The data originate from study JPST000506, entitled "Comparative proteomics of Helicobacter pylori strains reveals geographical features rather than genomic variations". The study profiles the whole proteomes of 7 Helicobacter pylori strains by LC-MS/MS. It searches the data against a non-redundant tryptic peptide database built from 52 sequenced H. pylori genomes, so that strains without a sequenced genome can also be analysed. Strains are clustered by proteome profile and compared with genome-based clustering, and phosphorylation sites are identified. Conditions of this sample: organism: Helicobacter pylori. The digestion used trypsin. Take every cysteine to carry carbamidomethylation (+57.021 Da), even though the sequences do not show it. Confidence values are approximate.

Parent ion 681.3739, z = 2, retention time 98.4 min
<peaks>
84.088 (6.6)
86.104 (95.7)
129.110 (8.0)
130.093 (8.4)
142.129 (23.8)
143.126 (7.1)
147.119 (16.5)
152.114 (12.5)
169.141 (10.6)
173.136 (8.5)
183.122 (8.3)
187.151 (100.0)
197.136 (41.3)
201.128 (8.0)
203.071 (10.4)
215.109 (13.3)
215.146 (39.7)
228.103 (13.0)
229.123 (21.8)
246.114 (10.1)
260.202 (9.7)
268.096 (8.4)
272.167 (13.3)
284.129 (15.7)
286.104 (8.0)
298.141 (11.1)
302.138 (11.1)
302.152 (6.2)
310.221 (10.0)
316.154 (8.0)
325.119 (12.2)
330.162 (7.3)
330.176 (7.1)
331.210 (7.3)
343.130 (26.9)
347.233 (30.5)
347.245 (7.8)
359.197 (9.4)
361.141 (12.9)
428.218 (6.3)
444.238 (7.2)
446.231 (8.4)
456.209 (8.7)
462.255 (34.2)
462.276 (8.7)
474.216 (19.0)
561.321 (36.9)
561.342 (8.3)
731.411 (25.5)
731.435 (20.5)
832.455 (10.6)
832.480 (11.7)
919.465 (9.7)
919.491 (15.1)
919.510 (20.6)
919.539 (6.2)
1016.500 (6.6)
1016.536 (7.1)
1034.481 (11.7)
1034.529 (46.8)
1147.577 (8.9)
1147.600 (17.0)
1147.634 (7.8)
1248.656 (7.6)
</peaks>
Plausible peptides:
1) LTLDSTGIVDSIK: 99%
Modifications: none | Elemental formula: C59H104N14O22 | Calculated mass: 1360.7450 Da | Mass error: -8.6 ppm | Neutral mass: 1360.733 Da
Ion assignments:
m/z 260.202: y2
m/z 347.233: y3
m/z 462.255: y4
m/z 561.321: y5
m/z 731.435: y7
m/z 832.480: y8
m/z 919.510: y9
m/z 1034.529: y10
m/z 1147.634: y11
m/z 1248.656: y12
m/z 215.146: b2
m/z 444.238: y4-H2O
m/z 1016.536: y10-H2O
m/z 197.136: b2-H2O
m/z 310.221: b3-H2O
m/z 187.151: a2
m/z 201.128: SI internal
m/z 203.071: DS internal
m/z 228.103: STG-H2O internal
m/z 229.123: LD internal
m/z 246.114: STG internal
m/z 284.129: VDS-H2O internal
m/z 298.141: LDS-H2O internal
m/z 302.138: VDS internal
m/z 316.154: LDS internal
m/z 330.162: TLD internal
m/z 359.197: STGI internal
m/z 361.141: DSTG internal